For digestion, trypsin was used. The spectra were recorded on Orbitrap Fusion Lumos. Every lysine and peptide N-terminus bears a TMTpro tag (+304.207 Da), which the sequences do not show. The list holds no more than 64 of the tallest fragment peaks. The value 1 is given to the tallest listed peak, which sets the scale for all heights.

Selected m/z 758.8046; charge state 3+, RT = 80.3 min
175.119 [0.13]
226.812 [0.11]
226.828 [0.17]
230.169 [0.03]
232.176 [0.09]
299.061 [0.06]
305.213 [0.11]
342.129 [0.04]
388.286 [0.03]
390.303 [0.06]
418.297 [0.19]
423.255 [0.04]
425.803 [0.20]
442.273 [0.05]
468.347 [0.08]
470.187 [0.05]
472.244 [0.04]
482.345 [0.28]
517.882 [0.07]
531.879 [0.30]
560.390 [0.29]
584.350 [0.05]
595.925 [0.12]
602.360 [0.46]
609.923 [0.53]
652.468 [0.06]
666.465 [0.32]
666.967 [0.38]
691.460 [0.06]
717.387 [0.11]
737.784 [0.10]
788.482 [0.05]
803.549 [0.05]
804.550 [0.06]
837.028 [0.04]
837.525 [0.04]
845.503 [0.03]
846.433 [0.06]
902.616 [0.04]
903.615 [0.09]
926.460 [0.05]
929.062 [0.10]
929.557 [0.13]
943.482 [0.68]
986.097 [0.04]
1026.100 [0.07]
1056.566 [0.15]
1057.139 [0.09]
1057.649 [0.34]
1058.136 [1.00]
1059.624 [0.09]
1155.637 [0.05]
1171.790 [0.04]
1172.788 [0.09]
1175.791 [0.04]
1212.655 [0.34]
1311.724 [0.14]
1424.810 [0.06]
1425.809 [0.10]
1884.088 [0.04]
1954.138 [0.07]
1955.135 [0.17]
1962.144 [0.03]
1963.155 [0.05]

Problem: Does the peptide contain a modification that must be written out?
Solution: No modification to report.

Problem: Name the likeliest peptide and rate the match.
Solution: IKLVGVIPEDQSVLR, 0.99

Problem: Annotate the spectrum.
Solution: [(175.119, "y1"), (305.213, "intact tag"), (342.129, "int(PED)"), (390.303, "a1"), (418.297, "b1"), (425.803, "b2++"), (470.187, "int(PEDQ)"), (472.244, "y8++"), (482.345, "b3++"), (531.879, "b4++"), (560.390, "b5++"), (584.350, "y5-H2O"), (602.360, "y5"), (609.923, "b6++"), (666.465, "b7++"), (666.967, "b7++ 13C"), (717.387, "y6"), (837.028, "b10++"), (837.525, "b10++ 13C"), (846.433, "y7"), (926.460, "y8-NH3"), (929.062, "y14++"), (929.557, "y14++ 13C"), (943.482, "y8"), (1056.566, "y9"), (1155.637, "y10"), (1212.655, "y11"), (1311.724, "y12"), (1424.810, "y13"), (1425.809, "y13 13C")]

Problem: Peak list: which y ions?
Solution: y1, y5, y6, y7, y8, y9, y10, y11, y12, y13 and y14.

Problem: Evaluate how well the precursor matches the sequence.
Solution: The theoretical m/z is 758.8062, which gives an error of -2.1 ppm.